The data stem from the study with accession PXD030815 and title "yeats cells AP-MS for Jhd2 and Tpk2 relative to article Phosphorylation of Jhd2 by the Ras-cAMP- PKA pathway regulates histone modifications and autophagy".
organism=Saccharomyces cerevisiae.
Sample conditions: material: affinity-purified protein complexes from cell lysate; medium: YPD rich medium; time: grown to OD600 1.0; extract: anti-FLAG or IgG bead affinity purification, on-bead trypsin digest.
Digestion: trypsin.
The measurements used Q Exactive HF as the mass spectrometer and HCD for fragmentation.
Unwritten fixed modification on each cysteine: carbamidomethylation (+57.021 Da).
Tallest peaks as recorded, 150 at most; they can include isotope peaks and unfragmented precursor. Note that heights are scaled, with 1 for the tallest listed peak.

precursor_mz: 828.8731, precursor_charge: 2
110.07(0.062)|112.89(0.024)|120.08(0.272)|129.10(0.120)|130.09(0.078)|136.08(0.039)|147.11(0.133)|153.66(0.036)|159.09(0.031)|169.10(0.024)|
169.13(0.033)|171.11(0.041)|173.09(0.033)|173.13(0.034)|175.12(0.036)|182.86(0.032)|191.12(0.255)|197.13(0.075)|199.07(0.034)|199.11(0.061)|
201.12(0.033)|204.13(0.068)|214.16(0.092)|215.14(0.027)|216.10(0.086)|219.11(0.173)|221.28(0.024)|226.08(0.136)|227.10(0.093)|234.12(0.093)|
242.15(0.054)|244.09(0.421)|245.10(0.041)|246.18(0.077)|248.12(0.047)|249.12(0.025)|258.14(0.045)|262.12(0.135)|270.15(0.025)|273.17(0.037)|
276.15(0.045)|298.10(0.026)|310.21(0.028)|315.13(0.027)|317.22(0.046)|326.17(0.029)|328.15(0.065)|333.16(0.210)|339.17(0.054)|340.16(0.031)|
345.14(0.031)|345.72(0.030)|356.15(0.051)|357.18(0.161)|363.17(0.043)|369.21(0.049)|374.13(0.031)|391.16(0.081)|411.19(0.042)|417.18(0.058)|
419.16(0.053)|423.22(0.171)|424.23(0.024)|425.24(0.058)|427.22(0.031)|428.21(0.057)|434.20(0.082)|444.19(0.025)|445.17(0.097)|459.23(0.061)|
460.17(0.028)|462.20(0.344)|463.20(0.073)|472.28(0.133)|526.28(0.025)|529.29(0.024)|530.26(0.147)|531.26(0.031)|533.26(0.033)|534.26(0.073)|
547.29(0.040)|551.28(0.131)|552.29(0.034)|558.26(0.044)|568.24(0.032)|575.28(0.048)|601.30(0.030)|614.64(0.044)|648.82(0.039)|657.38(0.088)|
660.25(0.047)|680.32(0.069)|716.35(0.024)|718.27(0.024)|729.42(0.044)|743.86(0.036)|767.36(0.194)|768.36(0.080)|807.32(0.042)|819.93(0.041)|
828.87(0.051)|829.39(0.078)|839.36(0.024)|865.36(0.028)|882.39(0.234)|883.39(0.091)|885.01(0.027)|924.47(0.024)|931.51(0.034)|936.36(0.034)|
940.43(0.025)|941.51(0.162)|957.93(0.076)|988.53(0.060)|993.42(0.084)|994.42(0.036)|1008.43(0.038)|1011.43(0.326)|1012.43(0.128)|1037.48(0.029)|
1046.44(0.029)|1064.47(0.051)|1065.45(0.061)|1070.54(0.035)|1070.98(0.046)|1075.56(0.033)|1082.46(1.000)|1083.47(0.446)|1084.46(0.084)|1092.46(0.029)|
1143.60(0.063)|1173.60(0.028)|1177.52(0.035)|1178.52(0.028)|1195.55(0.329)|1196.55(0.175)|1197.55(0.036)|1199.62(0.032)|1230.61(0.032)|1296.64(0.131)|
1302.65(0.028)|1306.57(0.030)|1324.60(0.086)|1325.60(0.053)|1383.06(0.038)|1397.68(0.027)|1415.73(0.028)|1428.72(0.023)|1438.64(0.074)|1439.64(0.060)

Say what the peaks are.
mz,ion
147.11,y1 +K
276.15,y2 +E
423.22,y3 +F
551.28,y4 +Q
680.32,y5 +E
767.36,y6 +S
882.39,y7 +D
1011.43,y8 +E
1082.46,y9 +A
1195.55,y10 +I
1324.60,y11 +E
1438.64,y12 +N
219.11,b2 +AF
333.16,b3 +N
462.20,b4 +E
575.28,b5 +I
129.10,y1-H2O
130.09,y1-NH3
258.14,y2-H2O
534.26,y4-NH3
865.36,y7-NH3
993.42,y8-H2O
1306.57,y11-H2O
444.19,b4-H2O
445.17,b4-NH3
558.26,b5-NH3
191.12,a2
434.20,a4
547.29,a5
828.87,precursor^2
216.10,int(NE-CO)
226.08,int(NE-H2O)
234.12,int(FN-CO)
244.09,int(NE)
262.12,int(FN)
339.17,int(NEI-H2O)
345.14,int(SEQ)
357.18,int(NEI)
391.16,int(FNE)
428.21,int(NEIA)
460.17,int(DSEQ)
120.08,immonium F
245.10,int(NE) 13C
424.23,y3 13C
463.20,b4 13C
552.29,y4 13C
768.36,y6 13C
883.39,y7 13C
994.42,y8-H2O 13C
1012.43,y8 13C
1083.47,y9 13C
1084.46,y9 13C2
1196.55,y10 13C
1197.55,y10 13C2
1325.60,y11 13C
1439.64,y12 13C

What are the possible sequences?
AFNEIAEDSEQFEK
Reliability: 99%

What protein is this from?
ATP-dependent molecular chaperone HSP82 (HSP82, P02829), residues 403 to 416.

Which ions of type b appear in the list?
b2, b3, b4 and b5.